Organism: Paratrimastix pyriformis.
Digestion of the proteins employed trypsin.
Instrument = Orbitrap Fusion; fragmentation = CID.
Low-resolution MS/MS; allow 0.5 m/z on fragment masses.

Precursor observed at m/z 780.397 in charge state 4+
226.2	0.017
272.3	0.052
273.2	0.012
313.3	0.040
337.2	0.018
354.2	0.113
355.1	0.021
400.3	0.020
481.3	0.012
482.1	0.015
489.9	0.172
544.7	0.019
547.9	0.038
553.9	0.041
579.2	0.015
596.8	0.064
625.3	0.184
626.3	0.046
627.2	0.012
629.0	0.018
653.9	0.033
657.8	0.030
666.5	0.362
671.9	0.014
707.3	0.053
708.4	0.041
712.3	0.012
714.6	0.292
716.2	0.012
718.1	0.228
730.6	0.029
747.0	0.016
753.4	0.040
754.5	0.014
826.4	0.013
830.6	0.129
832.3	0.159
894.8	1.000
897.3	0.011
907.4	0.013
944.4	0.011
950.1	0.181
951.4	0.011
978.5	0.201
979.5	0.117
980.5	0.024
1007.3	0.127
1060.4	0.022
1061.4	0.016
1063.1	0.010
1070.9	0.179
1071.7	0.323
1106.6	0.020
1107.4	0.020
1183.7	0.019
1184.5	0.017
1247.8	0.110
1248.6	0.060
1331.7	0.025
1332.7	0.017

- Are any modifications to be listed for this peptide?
  Yes, a TMT 6/10/11-plex tag on the N-terminus.

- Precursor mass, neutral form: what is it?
  That works out to 3117.559 Da: (m/z − 1.00728) × 4.

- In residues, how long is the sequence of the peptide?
  The peptide has 24 residues.

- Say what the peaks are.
  272.3: y(2), 313.3: y(5)^2, 489.9: y(8)^2, 547.9: b(7)^2, 553.9: y(9)^2, 625.3: y(5), 626.3: y(5) M+1, 653.9: b(9)^2, 666.5: y(11)^2, 718.1: b(10)^2, 730.6: y(12)^2, 753.4: y(6), 754.5: y(6) M+1, 830.6: b(12)^2, 894.8: b(13)^2, 978.5: y(8), 979.5: y(8) M+1, 1007.3: b(15)^2, 1070.9: b(16)^2, 1247.8: b(19)^2, 1331.7: y(11), 1332.7: y(11) M+1

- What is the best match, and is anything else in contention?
  [TMT6plex]-QPEQPERPDQPQQPQQPQQPQQPR - high

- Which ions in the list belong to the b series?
  b7, b9, b10, b12, b13, b15, b16 and b19.

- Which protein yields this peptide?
  DUF4139 domain-containing protein (PAPYR_3063, A0ABQ8UQN0), residues 145 to 168.

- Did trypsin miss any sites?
  No missed sites.

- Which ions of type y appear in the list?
  y2, y5, y6, y8, y9, y11 and y12.